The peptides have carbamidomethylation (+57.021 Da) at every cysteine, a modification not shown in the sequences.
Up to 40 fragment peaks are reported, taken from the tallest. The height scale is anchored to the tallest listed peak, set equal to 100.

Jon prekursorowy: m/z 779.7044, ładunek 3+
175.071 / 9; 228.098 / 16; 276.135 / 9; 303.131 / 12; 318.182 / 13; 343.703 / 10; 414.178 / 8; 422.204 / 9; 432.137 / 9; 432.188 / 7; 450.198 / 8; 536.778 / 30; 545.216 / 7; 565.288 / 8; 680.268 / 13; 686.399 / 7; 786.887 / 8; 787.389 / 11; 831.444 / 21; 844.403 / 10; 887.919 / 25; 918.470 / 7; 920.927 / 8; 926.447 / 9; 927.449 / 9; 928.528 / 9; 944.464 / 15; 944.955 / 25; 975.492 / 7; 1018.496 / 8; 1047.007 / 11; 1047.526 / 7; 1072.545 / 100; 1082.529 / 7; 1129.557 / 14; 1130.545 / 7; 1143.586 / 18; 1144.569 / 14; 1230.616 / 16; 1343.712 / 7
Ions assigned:
175.071  b2
228.098  b3-H2O
276.135  internal-AGF
303.131  b4
318.182  internal-GFL
422.204  a5
432.188  b5-H2O
450.198  b5
536.778  y10^2+
786.887  y16^2+
787.389  y16^2+ isotope
831.444  y7
844.403  y17^2+
887.919  y18^2+
918.470  y8
944.464  y19^2+
975.492  y9
1072.545  y10
1143.586  y11
1230.616  y12
1343.712  y13
Peptide call: SSAGFLSDGGDLSAPGSPQEAMKK (secure)
Mods: none
Elemental formula: C98H157N27O37S
Calculated monoisotopic mass: 2336.0954 Da
Precursor error: -1.7 ppm
Intensity explained: 65%
Backbone bonds with an ion: 13 of 23
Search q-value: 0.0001
Protein match: Protein LTV1 homolog (Ltv1, Q6NSQ7)
Position in protein: 200-223
Measured neutral mass: 2336.091 Da

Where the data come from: Source species: Mus musculus. Recorded for this sample: strain: B16F10; material: cells; genotype: stable expression of TurboID-MFN2; extract: streptavidin pull-down of biotinylated proteins. Cleaved with trypsin. Spectra were recorded on Q Exactive using HCD fragmentation.